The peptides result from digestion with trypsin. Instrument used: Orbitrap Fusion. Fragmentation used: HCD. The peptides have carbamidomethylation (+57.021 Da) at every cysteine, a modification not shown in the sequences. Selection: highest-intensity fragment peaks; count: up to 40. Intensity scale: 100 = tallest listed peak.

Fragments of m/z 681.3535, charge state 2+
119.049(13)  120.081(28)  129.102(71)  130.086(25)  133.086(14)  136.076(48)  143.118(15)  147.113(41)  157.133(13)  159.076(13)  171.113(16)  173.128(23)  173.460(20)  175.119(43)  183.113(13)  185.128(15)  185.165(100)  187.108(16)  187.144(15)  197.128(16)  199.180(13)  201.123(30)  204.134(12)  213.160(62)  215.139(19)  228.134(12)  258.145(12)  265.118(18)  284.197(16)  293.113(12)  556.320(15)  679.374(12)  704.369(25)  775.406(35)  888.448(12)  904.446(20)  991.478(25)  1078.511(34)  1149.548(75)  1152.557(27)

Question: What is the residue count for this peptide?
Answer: Peptide length = 13 residues.

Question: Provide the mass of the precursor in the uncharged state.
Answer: The neutral mass is 1360.692 Da, from (m/z − 1.00728) × 2.

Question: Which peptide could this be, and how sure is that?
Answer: IVASSEASSNLQR, near certain, 99%

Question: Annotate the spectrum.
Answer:
| m/z | ion |
|---|---|
| 143.12 | int(VA-CO) |
| 159.08 | int(AS) |
| 171.11 | int(VA) |
| 175.12 | y1 |
| 185.17 | a2 |
| 213.16 | b2 |
| 228.13 | int(NL) |
| 258.15 | int(VAS) |
| 284.20 | b3 |
| 704.37 | y6 |
| 775.41 | y7 |
| 904.45 | y8 |
| 991.48 | y9 |
| 1078.51 | y10 |
| 1149.55 | y11 |

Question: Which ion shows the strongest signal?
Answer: The ion at m/z 185.165 is a2, corresponding to the first 2 residues (IV), charge 1+, minus CO.